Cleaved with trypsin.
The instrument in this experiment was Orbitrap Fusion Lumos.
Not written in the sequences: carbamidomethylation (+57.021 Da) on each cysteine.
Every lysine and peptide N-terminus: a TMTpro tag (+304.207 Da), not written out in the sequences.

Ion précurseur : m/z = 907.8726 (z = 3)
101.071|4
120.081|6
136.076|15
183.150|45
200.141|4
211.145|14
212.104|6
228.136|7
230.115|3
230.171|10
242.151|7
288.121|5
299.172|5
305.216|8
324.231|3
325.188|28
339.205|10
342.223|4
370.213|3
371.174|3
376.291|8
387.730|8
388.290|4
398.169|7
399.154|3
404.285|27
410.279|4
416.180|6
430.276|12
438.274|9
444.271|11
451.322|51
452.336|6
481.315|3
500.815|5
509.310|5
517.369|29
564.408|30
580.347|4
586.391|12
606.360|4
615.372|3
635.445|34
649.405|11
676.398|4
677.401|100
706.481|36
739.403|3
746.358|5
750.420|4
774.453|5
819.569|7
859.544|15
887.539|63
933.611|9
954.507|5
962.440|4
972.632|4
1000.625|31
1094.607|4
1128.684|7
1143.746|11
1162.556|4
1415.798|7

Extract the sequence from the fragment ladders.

The precursor ion at m/z 907.8726 carries charge 3+, so its neutral mass is 2720.596 Da.

Series: y; read from: C-terminus; start: water plus a proton (19.018):
y1 451.322: +432.304 = K(+304.21)
y2 564.408: +113.086 = L/I
y3 635.445: +71.037 = A
y4 706.481: +71.036 = A
y5 819.569: +113.088 = L/I
y6 933.611: +114.042 = N
y8 1143.746: +210.135 = perhaps L/I + P (order unknown)
Going from the last y ion to the whole peptide (MH+): 1577.86 = an unread stretch

b ions read from the N-terminal end; the starting point is a proton (1.007):
b1 404.285: +403.278 = V with the terminal +304.21
b2 517.369: +113.084 = L/I
b3 677.401: +160.032 = C(+57.02)
b4 774.453: +97.052 = P
b5 887.539: +113.086 = L/I
b6 1000.625: +113.086 = L/I
b7 1128.684: +128.059 = Q
b(n) 1415.798: +287.114 = perhaps T + W (order unknown)

Given the precursor mass, the b ion at 1415.798 and the y ion at 1143.746 break bonds that are 163.07 apart: Y

Partial sequence: VLCPLLQ<287.114>Y<210.135>NLAALK. Each L may be isoleucine.

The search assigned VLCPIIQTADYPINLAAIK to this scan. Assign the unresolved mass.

The gap of 287.114 is TAD, calculated 287.112.
The gap of 210.135 is PI, calculated 210.137.
Total: 2720.580 Da calculated, 2720.596 Da from the precursor.

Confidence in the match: very strong
Peak labels:
y1	451.322
y2	564.408
y3	635.445
y4	706.481
y5	819.569
y6	933.611
y8	1143.746
b1	404.285
b2	517.369
b3	677.401
b4	774.453
b5	887.539
b6	1000.625
b7	1128.684
b10	1415.798
y17-NH3++	1094.607
a1	376.291
a3	649.405
a5	859.544
a6	972.632
internal PI-CO	183.150
internal IN-CO	200.141
internal PI	211.145
internal QT-H2O	212.104
internal IN	228.136
internal QT	230.115
internal IQ	242.151
internal TAD	288.121
internal NLA	299.172
internal PII	324.231
internal PIN	325.188
internal NLAA	370.213
internal LCP	371.174
internal QTAD	416.180
internal PINL	438.274
internal PINLA	509.310
internal PINLAA	580.347
Imm-Q	101.071
Imm-Y	136.076
cleaved tag	305.216